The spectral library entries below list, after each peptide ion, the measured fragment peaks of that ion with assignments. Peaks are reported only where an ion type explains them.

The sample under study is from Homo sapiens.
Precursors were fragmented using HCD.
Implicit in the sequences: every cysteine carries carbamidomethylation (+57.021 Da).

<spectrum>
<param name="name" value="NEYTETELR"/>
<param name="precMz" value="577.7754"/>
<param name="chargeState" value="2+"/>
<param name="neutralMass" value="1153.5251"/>
<moz>136.077 175.120 216.100 226.084 231.100 244.095 288.206 407.159 417.246 518.299 647.339 748.390 893.444 911.454</moz>
<intensity>29 15 37 24 3 40 25 15 3 24 32 84 4 100</intensity>
<ann>"Y immonium" "y1" "a2" "b2-H2O" "int. TE" "b2" "y2" "b3" "y3" "y4" "y5" "y6" "y7-H2O" "y7"</ann>
</spectrum>
Estimated probability: 99%

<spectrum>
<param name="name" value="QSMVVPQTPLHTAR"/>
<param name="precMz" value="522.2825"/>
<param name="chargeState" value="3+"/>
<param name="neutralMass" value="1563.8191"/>
<moz>110.072 175.120 188.103 198.088 198.124 203.122 216.099 219.081 226.120 231.117 242.637 318.150 327.168 329.130 330.112 347.141 347.205 347.705 389.225 398.230 428.197 429.182 453.254 453.747 484.264 501.780 510.785 516.278 527.267 560.320 597.351 694.402 752.383 795.451 923.511 1020.562</moz>
<intensity>5 16 8 10 8 10 10 5 47 12 8 7 30 10 22 6 11 18 9 6 21 23 5 9 26 25 76 14 40 17 11 100 7 51 16 29</intensity>
<ann>"H immonium" "y1" "a2" "b2-H2O" "int. PQ-CO" "int. MV-CO" "b2" "int. SM" "int. PQ" "int. MV" "y4²⁺" "int. SMV" "int. PQT" "b3-H2O" "b3-NH3" "b3" "y3" "y6²⁺" "y7-H2O²⁺" "y7²⁺" "b4-H2O" "b4-NH3" "y8-H2O²⁺" "y8-NH3²⁺" "y4" "y9-H2O²⁺" "y9²⁺" "prec-H2O³⁺" "b5-H2O" "y10²⁺" "y5" "y6" "b7-H2O" "y7" "y8" "y9"</ann>
</spectrum>
Estimated probability: 99%

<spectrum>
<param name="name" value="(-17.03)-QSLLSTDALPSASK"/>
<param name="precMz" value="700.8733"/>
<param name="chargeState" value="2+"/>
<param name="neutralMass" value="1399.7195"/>
<moz>129.103 147.114 183.114 201.125 234.147 284.163 294.147 304.115 305.184 312.158 343.164 375.153 392.218 397.248 417.202 425.243 471.261 489.271 494.264 512.277 595.316 602.356 673.393 710.339 781.381 788.422 799.393 889.470 958.487 976.503 1089.591</moz>
<intensity>5 3 3 5 7 4 7 2 6 13 5 4 5 20 2 23 8 100 7 18 4 16 16 5 3 25 5 36 4 57 3</intensity>
<ann>"y1-H2O" "y1" "int. SL-H2O" "int. SL" "y2" "a3" "b3-H2O" "int. STD" "y3" "b3" "int. PSAS" "int. STDA" "y4" "a4" "int. LSTD" "b4" "y5-H2O" "y5" "b5-H2O" "b5" "b6-H2O" "y6" "y7" "b7-H2O" "b8-H2O" "y8" "b8" "y9" "y10-H2O" "y10" "y11"</ann>
</spectrum>
Estimated probability: 99%

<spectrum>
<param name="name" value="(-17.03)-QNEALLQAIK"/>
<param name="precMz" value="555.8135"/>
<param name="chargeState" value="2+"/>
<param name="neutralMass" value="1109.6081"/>
<moz>129.103 130.087 147.113 157.135 172.109 185.129 199.182 200.105 201.087 208.073 209.057 226.083 227.177 242.151 260.198 298.215 313.188 327.131 331.236 338.100 355.126 355.236 398.169 408.153 409.137 426.163 426.270 441.283 442.268 459.295 522.227 539.250 572.379 652.332 685.463 756.501 851.434 867.536 885.548</moz>
<intensity>11 21 36 6 2 2 2 5 8 2 14 41 2 18 21 2 34 25 35 39 95 6 4 9 38 94 16 11 21 39 2 21 100 5 62 23 6 2 4</intensity>
<ann>"y1-H2O" "y1-NH3" "y1" "int. AL-CO" "int. QA-CO" "int. AL" "int. LL-CO" "int. QA" "int. EA" "b2-H2O" "b2-NH3" "b2" "int. LL" "int. LQ" "y2" "int. ALL" "int. LQA" "a3" "y3" "b3-NH3" "b3" "int. LLQ" "a4" "b4-H2O" "b4-NH3" "b4" "int. ALLQ" "y4-H2O" "y4-NH3" "y4" "b5-NH3" "b5" "y5" "b6" "y6" "y7" "b8" "y8-H2O" "y8"</ann>
</spectrum>
Estimated probability: 99%

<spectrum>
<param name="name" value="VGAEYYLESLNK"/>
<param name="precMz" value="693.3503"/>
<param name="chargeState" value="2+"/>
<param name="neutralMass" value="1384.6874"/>
<moz>101.071 102.055 129.066 129.102 136.076 147.113 157.097 173.093 173.128 183.113 201.087 201.123 228.134 244.129 258.109 261.156 265.118 293.113 299.138 312.155 327.134 329.182 330.164 357.177 364.149 374.240 421.172 461.273 492.247 520.239 590.314 703.398 866.461 1029.526 1158.572 1229.607 1230.610 1286.627</moz>
<intensity>12 15 15 45 100 11 85 12 17 18 26 15 53 10 27 26 8 12 8 9 8 17 8 25 9 12 13 41 11 8 38 54 81 67 26 12 13 37</intensity>
<ann>"int. GA-CO" "E immonium" "int. GA" "a2" "Y immonium" "y1" "b2" "int. AE-CO" "int. SL-CO" "int. SL-H2O" "int. AE" "int. SL" "b3" "y2-NH3" "int. GAE" "y2" "int. EY-CO" "int. EY" "int. YY-CO" "int. LES-H2O" "int. YY" "a4" "int. LES" "b4" "int. AEY" "y3" "int. GAEY" "y4" "a5" "b5" "y5" "y6" "y7" "y8" "y9" "y10" "y10 isotope" "y11"</ann>
</spectrum>
Estimated probability: 99%